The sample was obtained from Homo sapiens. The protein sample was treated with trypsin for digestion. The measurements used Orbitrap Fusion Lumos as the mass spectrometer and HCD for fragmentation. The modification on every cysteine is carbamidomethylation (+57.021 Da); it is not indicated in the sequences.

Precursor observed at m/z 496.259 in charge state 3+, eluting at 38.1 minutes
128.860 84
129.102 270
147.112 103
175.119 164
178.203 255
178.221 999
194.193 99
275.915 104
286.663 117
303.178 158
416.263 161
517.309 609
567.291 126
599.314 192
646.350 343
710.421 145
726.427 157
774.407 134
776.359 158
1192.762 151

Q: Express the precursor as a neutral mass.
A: Subtract 1.00728 from the m/z and multiply the result by 3: 1485.755 Da.

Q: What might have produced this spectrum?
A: {"GK[GG]AEVNQETIQR": 0.99}

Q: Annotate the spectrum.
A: 175.119 y1, 303.178 y2, 416.263 y3, 517.309 y4, 646.350 y5, 774.407 y6, 599.314 b5

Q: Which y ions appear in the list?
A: y1, y2, y3, y4, y5 and y6.

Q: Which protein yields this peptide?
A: SS18-like protein 2 (SS18L2, Q9UHA2), residues 12 to 23.